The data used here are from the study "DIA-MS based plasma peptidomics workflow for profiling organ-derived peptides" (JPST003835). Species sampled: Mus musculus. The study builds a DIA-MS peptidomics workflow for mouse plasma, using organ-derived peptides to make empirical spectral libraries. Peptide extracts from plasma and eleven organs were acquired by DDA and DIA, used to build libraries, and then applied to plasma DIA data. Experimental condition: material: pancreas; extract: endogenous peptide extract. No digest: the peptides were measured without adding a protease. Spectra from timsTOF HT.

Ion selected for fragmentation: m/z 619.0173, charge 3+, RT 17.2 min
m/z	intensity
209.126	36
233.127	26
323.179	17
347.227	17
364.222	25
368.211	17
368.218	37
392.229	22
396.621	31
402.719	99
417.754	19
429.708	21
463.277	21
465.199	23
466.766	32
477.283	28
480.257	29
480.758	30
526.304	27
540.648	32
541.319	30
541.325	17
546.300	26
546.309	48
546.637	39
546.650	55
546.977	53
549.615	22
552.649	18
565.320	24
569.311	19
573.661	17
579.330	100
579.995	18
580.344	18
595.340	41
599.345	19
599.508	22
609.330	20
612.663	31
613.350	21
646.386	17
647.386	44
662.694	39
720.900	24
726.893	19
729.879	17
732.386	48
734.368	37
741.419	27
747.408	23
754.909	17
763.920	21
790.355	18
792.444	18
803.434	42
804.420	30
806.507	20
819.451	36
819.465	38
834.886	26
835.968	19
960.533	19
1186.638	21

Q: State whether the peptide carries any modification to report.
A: None to report.

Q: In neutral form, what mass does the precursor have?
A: 1854.030 Da, i.e. (m/z − 1.00728) × 3.

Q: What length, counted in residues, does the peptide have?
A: It contains 17 residues.

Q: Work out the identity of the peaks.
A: 732.386 = b6 | 803.434 = b7 | 595.340 = y16^3+ | 541.319 = y5 | 480.758 = b9^2+ iso1 | 480.257 = b9^2+ | 477.283 = y9^2+ | 392.229 = y7^2+ | 1186.638 = b11 | 613.350 = p-NH3^3+ | 835.968 = y15^2+ | 754.909 = b14^2+ | 347.227 = y3

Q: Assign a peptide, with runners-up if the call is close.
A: ALRYPMAVGLNKGHKVT
Confidence: secure, 99%